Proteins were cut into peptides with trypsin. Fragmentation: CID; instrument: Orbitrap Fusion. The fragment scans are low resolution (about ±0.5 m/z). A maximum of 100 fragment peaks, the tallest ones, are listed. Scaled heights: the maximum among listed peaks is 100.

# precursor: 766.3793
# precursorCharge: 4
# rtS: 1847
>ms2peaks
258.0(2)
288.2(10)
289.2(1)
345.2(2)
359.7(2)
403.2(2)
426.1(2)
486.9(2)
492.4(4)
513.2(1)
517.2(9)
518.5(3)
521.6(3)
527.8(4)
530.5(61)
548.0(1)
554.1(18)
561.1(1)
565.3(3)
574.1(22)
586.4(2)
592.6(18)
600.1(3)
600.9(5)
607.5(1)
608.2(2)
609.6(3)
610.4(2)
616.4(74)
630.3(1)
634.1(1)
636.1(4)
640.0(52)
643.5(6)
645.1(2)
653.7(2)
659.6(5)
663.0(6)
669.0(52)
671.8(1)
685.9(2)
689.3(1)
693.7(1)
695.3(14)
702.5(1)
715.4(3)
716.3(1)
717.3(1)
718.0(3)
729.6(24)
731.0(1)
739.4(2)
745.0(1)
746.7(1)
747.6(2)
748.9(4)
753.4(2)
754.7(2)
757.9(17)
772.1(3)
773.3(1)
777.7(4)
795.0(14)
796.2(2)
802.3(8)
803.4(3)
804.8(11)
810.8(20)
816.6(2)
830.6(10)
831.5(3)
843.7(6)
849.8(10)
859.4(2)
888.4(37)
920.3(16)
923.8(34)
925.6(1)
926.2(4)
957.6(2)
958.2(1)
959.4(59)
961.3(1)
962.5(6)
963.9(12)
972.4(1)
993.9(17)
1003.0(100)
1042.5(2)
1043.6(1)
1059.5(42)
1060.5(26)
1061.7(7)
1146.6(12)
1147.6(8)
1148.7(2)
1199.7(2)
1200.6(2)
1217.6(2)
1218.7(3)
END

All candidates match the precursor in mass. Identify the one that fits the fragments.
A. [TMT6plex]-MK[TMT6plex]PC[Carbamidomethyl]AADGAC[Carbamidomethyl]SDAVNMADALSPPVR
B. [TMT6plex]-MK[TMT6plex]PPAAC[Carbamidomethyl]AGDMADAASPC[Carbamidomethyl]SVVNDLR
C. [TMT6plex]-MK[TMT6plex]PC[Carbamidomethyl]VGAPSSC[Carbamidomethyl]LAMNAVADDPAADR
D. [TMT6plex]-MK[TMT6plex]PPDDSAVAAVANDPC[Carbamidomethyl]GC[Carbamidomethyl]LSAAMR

Candidate B, [TMT6plex]-MK[TMT6plex]PPAAC[Carbamidomethyl]AGDMADAASPC[Carbamidomethyl]SVVNDLR. The counts of b and y ions that match are 7 for A, 27 for B, 5 for C and 3 for D.

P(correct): 99%
Assignments: 288.2 is y2+ | 359.7 is b2++ | 492.4 is b5++ | 517.2 is y4+ | 527.8 is b6++ | 530.5 is y9++ | 574.1 is y10++ | 616.4 is y5+ | 643.5 is b8++ | 645.1 is y12++ | 715.4 is y6+ | 716.3 is y6+ isotope | 795.0 is b11++ or y15-NH3++ | 830.6 is b12++ | 888.4 is b13++ | 923.8 is b14++ | 959.4 is b15++ | 962.5 is y8+ | 993.9 is b16-H2O++ or b16-NH3++ | 1059.5 is y9+ | 1060.5 is y9+ isotope | 1146.6 is y10+ | 1147.6 is y10+ isotope | 1199.7 is y11-H2O+ | 1217.6 is y11+